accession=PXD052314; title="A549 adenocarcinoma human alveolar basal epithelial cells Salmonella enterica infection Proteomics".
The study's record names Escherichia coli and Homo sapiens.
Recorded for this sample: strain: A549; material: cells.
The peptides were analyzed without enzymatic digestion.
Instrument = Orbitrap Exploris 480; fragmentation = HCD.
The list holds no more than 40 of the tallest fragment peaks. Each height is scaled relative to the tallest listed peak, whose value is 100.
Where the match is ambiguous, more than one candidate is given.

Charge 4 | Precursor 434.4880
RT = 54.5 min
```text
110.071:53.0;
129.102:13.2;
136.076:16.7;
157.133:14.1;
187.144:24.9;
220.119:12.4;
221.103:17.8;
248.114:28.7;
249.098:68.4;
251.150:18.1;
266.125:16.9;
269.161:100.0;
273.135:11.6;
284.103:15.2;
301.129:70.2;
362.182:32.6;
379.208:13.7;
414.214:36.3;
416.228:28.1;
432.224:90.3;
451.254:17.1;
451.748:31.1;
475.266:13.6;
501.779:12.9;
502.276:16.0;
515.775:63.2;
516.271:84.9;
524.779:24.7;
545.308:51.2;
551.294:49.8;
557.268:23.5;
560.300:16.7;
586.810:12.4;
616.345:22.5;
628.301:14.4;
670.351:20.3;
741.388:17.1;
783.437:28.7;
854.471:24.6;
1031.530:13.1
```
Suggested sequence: QHLIAREAEAAIYHL
Assignment confidence: 0.99
Other possibilities: nothing close
Calculated mass: 1733.9213 Da; Mass error: +0.9 ppm; Explained intensity: 81%; Backbone bonds with an ion: 8 of 14; Protein: Pyruvate kinase PKM (PKM, P14618); Protein's organism: Homo sapiens
Ions assigned:
269.161 y2
432.224 y3
516.271 b9-NH3 2+
301.129 internal-YH
249.098 b2-NH3
515.775 b9-H2O 2+
110.071 imm. H
545.308 y4
551.294 b10-H2O 2+
414.214 y3-H2O
362.182 b3-NH3
451.748 b8-NH3 2+
248.114 b2-H2O
416.228 b7-NH3 2+
524.779 b9 2+
616.345 y5
670.351 y12-NH3 2+
251.150 y2-H2O
451.254 b8-H2O 2+
266.125 b2
136.076 imm. Y
560.300 b10 2+
379.208 b3
475.266 b4-NH3
1031.530 b9-NH3
586.810 y10 2+
273.135 internal-YH-CO